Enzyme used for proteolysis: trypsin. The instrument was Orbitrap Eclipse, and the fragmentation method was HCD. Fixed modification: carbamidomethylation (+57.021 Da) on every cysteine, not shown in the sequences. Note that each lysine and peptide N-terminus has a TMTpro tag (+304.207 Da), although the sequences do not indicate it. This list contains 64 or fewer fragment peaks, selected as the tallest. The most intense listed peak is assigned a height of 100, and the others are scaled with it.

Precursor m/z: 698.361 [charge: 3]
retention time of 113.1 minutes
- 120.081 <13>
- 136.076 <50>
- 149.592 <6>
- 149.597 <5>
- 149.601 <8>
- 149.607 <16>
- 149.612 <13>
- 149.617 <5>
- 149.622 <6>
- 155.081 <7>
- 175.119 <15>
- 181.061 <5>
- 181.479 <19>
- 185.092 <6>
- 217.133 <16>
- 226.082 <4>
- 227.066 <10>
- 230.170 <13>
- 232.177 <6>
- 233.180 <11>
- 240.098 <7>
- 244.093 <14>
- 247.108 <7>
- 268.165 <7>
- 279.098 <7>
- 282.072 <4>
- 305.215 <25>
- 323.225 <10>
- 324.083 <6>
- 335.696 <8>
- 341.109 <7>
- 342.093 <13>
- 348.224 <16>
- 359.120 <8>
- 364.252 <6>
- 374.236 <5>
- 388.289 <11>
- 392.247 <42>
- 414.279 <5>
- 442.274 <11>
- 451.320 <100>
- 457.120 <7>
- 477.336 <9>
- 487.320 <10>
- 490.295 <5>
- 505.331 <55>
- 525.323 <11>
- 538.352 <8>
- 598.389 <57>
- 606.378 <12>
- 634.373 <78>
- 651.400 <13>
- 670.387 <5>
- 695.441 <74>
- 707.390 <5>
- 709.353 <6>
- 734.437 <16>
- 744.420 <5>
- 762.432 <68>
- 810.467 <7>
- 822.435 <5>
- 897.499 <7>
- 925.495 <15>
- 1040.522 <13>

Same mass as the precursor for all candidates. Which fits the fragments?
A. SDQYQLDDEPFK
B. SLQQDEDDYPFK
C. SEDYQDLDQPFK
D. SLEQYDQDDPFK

SLEQYDQDDPFK, choice D. How many b and y ions match? 5 for A, 6 for B, 5 for C and 11 for D.

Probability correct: 0.99
Peaks accounted for: [(120.081, "F immonium"), (136.076, "Y immonium"), (244.093, "internal-DQ"), (279.098, "internal-YD"), (305.215, "cleaved tag"), (348.224, "y3++"), (359.120, "internal-DQD"), (364.252, "a1+"), (392.247, "b1+"), (451.320, "y1+"), (477.336, "a2+"), (487.320, "b2-H2O+"), (505.331, "b2+"), (598.389, "y2+"), (606.378, "a3+"), (634.373, "b3+"), (695.441, "y3+"), (734.437, "a4+"), (744.420, "b4-H2O+"), (762.432, "b4+"), (810.467, "y4+"), (897.499, "a5+"), (925.495, "b5+"), (1040.522, "b6+")]